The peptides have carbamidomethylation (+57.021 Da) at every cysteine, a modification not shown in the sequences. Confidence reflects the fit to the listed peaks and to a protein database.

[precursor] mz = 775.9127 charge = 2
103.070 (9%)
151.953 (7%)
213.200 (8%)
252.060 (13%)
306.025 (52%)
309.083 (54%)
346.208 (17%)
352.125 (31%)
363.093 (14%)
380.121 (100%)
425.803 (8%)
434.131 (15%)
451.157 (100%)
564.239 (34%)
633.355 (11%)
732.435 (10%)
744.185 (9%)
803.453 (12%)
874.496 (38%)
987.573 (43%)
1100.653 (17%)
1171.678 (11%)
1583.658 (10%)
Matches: {"NDGAAILAAVSSIAQK with a sodium ion in place of a proton (+21.982 Da); the site is not settled": "probable, 90%"}
Species: Homo sapiens
Peak identities:
- y(3) +AQK, 346.208
- y(6) +SSI, 633.355
- y(7) +V, 732.435
- y(8) +A, 803.453
- y(9) +A, 874.496
- y(10) +L, 987.573
- y(11) +I, 1100.653
- b(2) +ND[Cation:Na], 252.060
- b(3) +G, 309.083
- b(4) +A, 380.121
- b(5) +A, 451.157
- b(6) +I, 564.239
- b(4)-NH3, 363.093
- b(5)-NH3, 434.131
- a(4), 352.125

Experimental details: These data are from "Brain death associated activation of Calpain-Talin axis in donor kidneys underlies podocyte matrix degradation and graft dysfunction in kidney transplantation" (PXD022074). Sample source (organism): Homo sapiens. The sample: run type: fraction series; material: kidney cortex biopsy, pooled; fraction: gel slice 10. Digestion protease: trypsin. Spectra from Q Exactive HF.